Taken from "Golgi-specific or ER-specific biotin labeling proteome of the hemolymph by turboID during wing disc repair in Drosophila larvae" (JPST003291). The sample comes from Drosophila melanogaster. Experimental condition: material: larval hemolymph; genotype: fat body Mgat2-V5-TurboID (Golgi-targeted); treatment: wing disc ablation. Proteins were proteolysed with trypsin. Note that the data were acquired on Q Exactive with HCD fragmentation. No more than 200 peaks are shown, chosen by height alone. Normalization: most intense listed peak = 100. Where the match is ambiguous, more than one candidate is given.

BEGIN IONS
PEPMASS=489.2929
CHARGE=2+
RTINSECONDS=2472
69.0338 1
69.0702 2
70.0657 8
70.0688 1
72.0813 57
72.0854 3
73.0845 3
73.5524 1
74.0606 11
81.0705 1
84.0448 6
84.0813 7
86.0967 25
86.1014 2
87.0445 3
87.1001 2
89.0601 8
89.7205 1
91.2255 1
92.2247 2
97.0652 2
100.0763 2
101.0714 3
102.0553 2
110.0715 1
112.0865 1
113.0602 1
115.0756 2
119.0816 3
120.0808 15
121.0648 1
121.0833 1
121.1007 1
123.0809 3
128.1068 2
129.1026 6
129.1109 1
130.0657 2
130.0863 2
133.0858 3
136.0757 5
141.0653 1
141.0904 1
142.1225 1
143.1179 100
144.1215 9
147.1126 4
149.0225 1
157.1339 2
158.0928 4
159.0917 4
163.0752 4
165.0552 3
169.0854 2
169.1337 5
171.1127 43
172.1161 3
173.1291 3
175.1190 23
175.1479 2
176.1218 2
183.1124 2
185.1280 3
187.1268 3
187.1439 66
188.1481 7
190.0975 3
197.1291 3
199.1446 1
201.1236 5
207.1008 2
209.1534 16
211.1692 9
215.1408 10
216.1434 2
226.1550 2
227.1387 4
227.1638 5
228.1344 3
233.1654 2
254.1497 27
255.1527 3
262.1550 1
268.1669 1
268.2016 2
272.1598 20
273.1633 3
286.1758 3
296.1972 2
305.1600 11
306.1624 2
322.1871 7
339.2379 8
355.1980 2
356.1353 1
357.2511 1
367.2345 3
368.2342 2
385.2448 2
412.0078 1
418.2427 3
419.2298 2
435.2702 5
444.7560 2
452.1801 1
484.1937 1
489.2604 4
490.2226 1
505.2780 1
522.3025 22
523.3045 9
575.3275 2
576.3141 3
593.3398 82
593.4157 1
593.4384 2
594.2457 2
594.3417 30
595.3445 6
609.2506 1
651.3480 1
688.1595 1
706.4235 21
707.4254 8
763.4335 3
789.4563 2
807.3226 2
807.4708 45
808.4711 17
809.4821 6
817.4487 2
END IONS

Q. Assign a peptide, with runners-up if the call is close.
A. AVTIASLFR, very high

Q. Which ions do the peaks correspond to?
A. 72.08 -> V immonium, 73.08 -> V immonium isotope, 74.06 -> T immonium, 86.10 -> L/I immonium, 87.10 -> L/I immonium isotope, 112.09 -> R-NH3 immonium, 120.08 -> F immonium, 121.08 -> F immonium isotope, 143.12 -> a2, 144.12 -> a2 isotope, 157.13 -> internal IA-CO, 158.09 -> y1-NH3, 171.11 -> b2, 172.12 -> b2 isotope, 173.13 -> internal VT-CO, 175.12 -> y1, 176.12 -> y1 isotope, 183.11 -> internal VT-H2O, 185.13 -> internal IA, 187.14 -> internal TI-CO, 188.15 -> internal TI-CO isotope, 197.13 -> internal TI-H2O, 201.12 -> internal VT, 215.14 -> internal TI, 216.14 -> internal TI isotope, 254.15 -> b3-H2O, 255.15 -> b3-H2O isotope, 268.17 -> internal TIA-H2O, 272.16 -> b3, 273.16 -> b3 isotope, 286.18 -> internal TIA, 305.16 -> y2-NH3, 306.16 -> y2-NH3 isotope, 322.19 -> y2, 357.25 -> a4, 367.23 -> b4-H2O, 385.24 -> b4, 418.24 -> y3-NH3, 419.23 -> internal ASLF, 435.27 -> y3, 505.28 -> y4-NH3, 522.30 -> y4, 523.30 -> y4 isotope, 575.33 -> y5-H2O, 576.31 -> y5-NH3, 593.34 -> y5, 706.42 -> y6, 707.43 -> y6 isotope, 789.46 -> y7-H2O, 807.47 -> y7, 808.47 -> y7 isotope